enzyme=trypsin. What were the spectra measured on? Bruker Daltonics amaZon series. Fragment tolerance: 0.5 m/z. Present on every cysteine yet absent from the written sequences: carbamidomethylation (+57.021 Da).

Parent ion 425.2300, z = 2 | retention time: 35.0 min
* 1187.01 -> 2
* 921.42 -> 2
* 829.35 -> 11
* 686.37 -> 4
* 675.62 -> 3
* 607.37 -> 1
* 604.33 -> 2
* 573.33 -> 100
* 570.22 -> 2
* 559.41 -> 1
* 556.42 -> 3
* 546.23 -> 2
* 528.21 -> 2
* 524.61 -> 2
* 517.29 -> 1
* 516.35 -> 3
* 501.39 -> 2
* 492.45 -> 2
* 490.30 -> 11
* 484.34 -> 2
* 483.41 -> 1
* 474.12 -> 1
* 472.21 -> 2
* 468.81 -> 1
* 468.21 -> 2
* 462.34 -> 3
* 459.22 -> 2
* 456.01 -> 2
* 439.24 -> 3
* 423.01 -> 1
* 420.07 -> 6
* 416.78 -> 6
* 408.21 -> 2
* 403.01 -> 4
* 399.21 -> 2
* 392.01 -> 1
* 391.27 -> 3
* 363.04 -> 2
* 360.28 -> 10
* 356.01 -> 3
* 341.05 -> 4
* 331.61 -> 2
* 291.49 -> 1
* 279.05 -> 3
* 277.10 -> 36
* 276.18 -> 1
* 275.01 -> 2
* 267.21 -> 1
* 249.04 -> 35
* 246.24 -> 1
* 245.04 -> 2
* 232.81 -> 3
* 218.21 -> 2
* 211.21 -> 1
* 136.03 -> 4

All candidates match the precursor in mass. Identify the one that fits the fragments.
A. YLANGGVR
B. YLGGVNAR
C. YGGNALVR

Answer B: YLGGVNAR.

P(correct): 99%
Labelled peaks:
249.04 a2
277.10 b2
360.28 y3
391.27 b4
459.22 y4
462.34 a5
490.30 b5
516.35 y5
556.42 y6-NH3
573.33 y6
604.33 b6
686.37 y7